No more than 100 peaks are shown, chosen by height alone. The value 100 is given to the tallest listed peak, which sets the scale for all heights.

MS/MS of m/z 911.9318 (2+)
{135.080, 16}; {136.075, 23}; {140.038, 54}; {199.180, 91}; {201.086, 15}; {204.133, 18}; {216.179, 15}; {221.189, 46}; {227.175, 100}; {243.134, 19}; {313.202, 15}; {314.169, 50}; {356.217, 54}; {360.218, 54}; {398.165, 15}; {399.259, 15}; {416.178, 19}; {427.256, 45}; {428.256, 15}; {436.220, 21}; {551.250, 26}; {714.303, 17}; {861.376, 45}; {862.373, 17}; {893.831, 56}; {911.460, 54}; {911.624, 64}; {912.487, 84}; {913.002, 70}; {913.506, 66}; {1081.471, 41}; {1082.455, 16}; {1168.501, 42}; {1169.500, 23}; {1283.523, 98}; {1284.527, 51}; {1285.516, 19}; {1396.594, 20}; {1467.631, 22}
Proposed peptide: ILEAIDSGYFYDTMGK 99%
Calculated monoisotopic mass: 1821.8495 Da
Precursor error: -0.2 ppm
Intensity explained: 57%
Cleavages seen: 11 of 15
Precursor neutral mass: 1821.849 Da
Labelled peaks: y2 (204.133); y4 (436.220); y5 (551.250); y6 (714.303); y7 (861.376); y9 (1081.471); y10 (1168.501); y11 (1283.523); y12 (1396.594); y13 (1467.631); b2 (227.175); b3 (356.217); b4 (427.256); a2 (199.180); a4 (399.259); int(EA) (201.086); int(LE) (243.134); int(LEA) (314.169); immonium Y (136.075); b4 M+1 (428.256); y7 M+1 (862.373); y10 M+1 (1169.500); y11 M+1 (1284.527)

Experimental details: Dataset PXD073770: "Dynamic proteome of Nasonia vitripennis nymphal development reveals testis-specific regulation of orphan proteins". The biological material was derived from Nasonia vitripennis. Digested with trypsin. The instrument in this experiment was Q Exactive HF.